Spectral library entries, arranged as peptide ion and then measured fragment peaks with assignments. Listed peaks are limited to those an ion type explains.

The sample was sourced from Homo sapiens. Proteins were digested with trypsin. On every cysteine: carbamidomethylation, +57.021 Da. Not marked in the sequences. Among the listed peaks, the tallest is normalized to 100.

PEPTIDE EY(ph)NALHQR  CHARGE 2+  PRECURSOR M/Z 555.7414
* 286.1535,2 = y2-NH3
* 303.1829,5 = y2
* 345.0894,2 = a2
* 355.0739,4 = b2-H2O
* 369.7060,5 = y6^2
* 440.2374,32 = y3
* 469.1125,14 = b3-H2O
* 487.1233,8 = b3
* 506.7424,3 = prec-H3PO4^2
* 540.1471,14 = b4-H2O
* 546.7451,14 = prec-H2O^2
* 553.3113,11 = y4
* 558.1564,6 = b4
* 624.3552,10 = y5
* 671.2395,7 = b5
* 738.3992,14 = y6
* 1110.4768,100 = prec
Estimated confidence: very strong, 99%

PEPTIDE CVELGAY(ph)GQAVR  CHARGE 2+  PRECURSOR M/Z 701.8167
* 232.1133,13 = a2
* 260.1075,8 = b2
* 345.2252,2 = y3
* 361.1554,3 = a3
* 371.1321,3 = b3-H2O
* 389.1483,52 = b3
* 451.2011,2 = y8^2
* 473.2832,6 = y4
* 474.2371,4 = a4
* 502.2359,17 = b4
* 530.3083,2 = y5
* 559.2522,6 = b5
* 621.7889,2 = y11^2
* 756.3044,7 = y6-NH3
* 773.3398,16 = y6
* 844.3699,34 = y7
* 873.3129,3 = b7
* 884.3787,2 = y8-NH3
* 901.3989,100 = y8
* 1014.4741,53 = y9
* 1125.5023,7 = y10-H2O
* 1143.5284,49 = y10
* 1242.5959,3 = y11
Estimated confidence: very strong, 99%

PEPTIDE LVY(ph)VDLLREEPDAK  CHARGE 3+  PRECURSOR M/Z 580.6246
* 216.0424,3 = immonium Y(ph)
* 430.2289,4 = y4
* 456.1858,7 = b3
* 542.9338,9 = y13^3
* 557.2000,5 = int. VY(ph)VD
* 559.2715,3 = y5
* 593.3080,5 = y10^2
* 655.8183,7 = b10^2
* 761.8652,3 = b12^2
* 762.3640,4 = b12^2 isotope
* 813.8983,20 = y13^2
* 814.3934,24 = y13^2 isotope
* 844.4224,2 = y7
* 939.4780,3 = y8-H2O
* 1070.5815,4 = y9
* 1527.7092,100 = y12
* 1739.8683,51 = prec
Estimated confidence: very strong, 99%